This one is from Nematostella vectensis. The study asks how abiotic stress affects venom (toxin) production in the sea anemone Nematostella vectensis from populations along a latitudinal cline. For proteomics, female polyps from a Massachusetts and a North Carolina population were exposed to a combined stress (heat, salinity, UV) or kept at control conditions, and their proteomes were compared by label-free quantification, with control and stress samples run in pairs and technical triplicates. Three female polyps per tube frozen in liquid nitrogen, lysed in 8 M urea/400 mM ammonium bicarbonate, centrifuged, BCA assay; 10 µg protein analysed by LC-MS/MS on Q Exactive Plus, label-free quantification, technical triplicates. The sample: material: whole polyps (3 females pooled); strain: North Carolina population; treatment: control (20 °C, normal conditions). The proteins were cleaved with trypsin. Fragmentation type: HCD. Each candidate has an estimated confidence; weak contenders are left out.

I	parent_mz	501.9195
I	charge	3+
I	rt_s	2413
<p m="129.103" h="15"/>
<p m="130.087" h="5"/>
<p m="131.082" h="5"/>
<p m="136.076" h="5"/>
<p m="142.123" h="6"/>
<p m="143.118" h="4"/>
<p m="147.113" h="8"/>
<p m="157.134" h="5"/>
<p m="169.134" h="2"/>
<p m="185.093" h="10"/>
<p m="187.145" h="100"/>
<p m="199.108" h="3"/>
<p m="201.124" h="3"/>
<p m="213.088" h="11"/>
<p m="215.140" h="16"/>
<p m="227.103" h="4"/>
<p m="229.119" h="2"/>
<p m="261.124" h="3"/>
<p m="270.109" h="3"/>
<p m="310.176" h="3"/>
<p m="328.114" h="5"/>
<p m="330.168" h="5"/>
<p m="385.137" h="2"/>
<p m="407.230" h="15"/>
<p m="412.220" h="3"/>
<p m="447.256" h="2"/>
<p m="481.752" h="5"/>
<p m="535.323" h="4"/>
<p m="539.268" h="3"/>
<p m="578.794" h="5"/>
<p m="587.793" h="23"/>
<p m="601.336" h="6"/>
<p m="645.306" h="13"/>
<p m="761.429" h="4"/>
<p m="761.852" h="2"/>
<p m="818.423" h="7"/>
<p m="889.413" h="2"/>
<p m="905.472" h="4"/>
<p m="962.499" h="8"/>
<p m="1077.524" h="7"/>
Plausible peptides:
  TIDPDGSGPEKPYK, probability 99%
Formula: C66H102N16O24
Mass error: +7.6 ppm
Backbone bonds with an ion: 10 of 13
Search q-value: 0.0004
Neutral mass: 1502.737 Da
Peptide ends: one end was not made by the enzyme
Residues whose order the peaks leave open: T1-I2, S7-G8, P9-E10
Annotated peaks:
187.145  a2
587.793  y11^2+
215.140  b2
129.103  y1-H2O
407.230  y3
645.306  y12^2+
213.088  int(DP)
185.093  int(DP-CO)
962.499  y9
147.113  y1
1077.524  y10
130.087  y1-NH3
328.114  int(DPD)
481.752  y9^2+
136.076  immonium Y
330.168  b3
761.429  y6
227.103  int(PE)
905.472  y8
535.323  y4
270.109  int(PDG)
310.176  y2
539.268  y10^2+
201.124  int(ID-CO)
412.220  int(GPEK)
199.108  int(PE-CO)
261.124  int(PY)
385.137  int(DPDG)
229.119  int(ID)